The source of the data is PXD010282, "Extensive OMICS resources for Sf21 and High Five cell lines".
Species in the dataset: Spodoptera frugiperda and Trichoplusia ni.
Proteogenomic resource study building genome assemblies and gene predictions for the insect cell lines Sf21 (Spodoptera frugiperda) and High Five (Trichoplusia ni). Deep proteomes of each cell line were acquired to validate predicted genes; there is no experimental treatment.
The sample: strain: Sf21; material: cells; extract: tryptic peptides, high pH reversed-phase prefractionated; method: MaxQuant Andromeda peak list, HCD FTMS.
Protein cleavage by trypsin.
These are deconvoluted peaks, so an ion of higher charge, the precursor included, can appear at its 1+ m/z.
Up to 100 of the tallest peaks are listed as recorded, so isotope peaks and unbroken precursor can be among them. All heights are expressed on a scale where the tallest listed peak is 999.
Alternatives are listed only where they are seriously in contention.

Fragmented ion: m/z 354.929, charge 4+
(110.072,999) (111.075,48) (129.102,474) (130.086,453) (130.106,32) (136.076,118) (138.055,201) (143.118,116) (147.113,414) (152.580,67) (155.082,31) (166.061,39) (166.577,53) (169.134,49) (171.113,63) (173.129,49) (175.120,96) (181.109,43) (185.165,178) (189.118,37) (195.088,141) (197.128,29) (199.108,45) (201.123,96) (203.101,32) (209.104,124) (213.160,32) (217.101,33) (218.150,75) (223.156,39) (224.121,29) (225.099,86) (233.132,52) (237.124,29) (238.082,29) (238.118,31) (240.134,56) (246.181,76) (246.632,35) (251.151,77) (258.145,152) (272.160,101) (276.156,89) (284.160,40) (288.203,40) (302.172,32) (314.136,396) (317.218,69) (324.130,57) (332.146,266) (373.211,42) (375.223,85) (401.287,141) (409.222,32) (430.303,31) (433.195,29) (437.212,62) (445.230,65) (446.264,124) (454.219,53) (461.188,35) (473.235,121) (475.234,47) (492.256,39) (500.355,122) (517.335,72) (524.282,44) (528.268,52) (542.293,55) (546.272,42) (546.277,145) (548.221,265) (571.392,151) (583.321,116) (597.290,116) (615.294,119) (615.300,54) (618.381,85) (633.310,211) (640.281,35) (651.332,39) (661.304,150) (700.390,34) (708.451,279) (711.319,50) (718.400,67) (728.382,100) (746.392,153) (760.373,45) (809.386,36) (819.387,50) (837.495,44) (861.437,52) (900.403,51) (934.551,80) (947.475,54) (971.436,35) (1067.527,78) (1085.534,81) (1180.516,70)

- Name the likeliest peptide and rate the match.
  1) AM[Oxidation]LHTTYHAVEK: 0.99

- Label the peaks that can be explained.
  110.072: imm H | 111.075: imm H iso1 | 129.102: y1-H2O | 130.086: y1-NH3 | 130.106: y1-H2O iso1 | 136.076: imm Y | 147.113: y1 | 155.082: b2-CH4SO | 258.145: y2-H2O | 276.156: y2 | 375.223: y3 | 437.212: HAVE internal | 446.264: y4 | 583.321: y5 | 728.382: y6-H2O | 746.392: y6 | 971.436: b8 | 1067.527: y9-H2O | 1085.534: y9

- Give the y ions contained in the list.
  y1, y2, y3, y4, y5, y6 and y9.

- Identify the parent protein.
  Probable cytosolic Fe-S cluster assembly factor GL21135 (LOC118266622, A0A2H1WWT0, Spodoptera frugiperda), residues 463 to 474.

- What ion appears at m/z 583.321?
  mz=583.321; ion=y5; description=the last 5 residues (HAVEK), charge 1+

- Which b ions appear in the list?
  b8.